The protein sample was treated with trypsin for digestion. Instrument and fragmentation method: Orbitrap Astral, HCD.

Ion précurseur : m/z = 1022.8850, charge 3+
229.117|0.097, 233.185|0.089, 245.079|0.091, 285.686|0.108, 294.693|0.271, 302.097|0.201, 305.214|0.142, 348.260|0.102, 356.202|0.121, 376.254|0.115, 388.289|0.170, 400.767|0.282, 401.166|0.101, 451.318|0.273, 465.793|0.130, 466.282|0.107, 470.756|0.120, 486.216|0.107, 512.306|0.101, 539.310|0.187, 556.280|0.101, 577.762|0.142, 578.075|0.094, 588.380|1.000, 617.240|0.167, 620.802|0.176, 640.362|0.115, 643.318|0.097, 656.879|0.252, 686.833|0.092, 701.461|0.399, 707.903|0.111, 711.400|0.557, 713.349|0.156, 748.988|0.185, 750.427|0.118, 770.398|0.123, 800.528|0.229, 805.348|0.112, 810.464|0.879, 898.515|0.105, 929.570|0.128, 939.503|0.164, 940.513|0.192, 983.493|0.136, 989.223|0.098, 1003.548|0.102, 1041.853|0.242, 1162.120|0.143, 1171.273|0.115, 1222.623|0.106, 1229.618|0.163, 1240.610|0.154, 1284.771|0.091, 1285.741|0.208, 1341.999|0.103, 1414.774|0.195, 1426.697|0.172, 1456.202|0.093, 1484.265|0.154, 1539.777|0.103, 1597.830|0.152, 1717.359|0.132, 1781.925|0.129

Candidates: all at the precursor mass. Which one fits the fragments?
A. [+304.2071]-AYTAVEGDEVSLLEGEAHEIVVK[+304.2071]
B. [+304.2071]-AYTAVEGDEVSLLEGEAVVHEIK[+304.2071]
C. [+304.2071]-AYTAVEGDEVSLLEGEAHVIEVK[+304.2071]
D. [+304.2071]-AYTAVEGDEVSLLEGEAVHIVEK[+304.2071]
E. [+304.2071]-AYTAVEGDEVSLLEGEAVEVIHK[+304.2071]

E.

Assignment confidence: firm
Assignments: y2 (588.380), b5 (810.464), b4 (711.400), y3 (701.461), y4++ (400.767), y1 (451.318), y2++ (294.693), y4 (800.528), y9 (1285.741), int. EGD (302.097), y10 (1414.774), b6 iso1 (940.513), b2 (539.310), b11 (1426.697), b6 (939.503), b9 (1240.610), cleaved tag (305.214), b14 (1781.925), y5 (929.570), b1 (376.254), b3 (640.362), y10++ (707.903), b12 (1539.777), a1 (348.260), int. VEGD (401.166), int. VE (229.117)